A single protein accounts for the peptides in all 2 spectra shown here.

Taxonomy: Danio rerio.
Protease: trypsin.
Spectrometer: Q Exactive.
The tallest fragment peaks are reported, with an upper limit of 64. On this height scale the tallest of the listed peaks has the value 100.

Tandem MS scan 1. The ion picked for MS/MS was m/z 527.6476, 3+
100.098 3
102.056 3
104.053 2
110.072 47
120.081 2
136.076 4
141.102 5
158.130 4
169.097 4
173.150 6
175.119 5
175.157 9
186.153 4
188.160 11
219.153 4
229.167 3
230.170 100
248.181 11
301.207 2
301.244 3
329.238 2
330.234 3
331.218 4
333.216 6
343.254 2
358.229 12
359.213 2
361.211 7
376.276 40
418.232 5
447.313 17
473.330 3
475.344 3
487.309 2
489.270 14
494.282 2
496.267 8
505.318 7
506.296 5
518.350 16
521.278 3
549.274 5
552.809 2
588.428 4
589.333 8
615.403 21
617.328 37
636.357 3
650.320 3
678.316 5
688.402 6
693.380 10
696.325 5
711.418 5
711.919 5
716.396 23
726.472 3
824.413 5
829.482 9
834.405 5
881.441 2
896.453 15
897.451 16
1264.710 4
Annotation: y1 376.28 | y2 447.31 | y3 518.35 | y4 615.40 | b1 358.23 | b2 489.27 | b3 617.33 | b4 716.40 | b5 829.48 | a1 330.23 | a3 589.33 | a4 688.40 | int PA-CO 141.10 | int PA 169.10 | immonium M 104.05 | immonium H 110.07 | tag ion 230.17
Likeliest peptide: [TMT6plex]-QMQVLHPAAK[TMT6plex]
Chance of being right: 99%

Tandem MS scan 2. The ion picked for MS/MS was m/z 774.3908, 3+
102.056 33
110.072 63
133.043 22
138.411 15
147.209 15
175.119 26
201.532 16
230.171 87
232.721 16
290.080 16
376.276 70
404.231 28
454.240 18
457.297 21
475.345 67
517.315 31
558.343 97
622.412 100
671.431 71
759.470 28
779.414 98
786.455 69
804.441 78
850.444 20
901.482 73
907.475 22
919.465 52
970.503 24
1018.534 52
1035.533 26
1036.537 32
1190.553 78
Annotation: y1 175.12 | y7 804.44 | y8 919.47 | y9 1018.53 | b3 457.30 | b4 558.34 | b5 671.43 | b6 786.46 | b7 901.48 | b9 1190.55 | int C[Carbamidomethyl]E 290.08 | immonium E 102.06 | immonium C(cam) 133.04 | tag ion 230.17
Likeliest peptide: [TMT6plex]-LGGTIDDC[Carbamidomethyl]ELVDGMVLTQR
Chance of being right: 99%

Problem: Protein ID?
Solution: T-complex protein 1 subunit delta (cct4, Q6PH46).

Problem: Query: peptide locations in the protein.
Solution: QMQVLHPAAK (74-83), LGGTIDDCELVDGMVLTQR (208-226).

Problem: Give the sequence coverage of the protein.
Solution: They cover 29 of 533 residues (5%).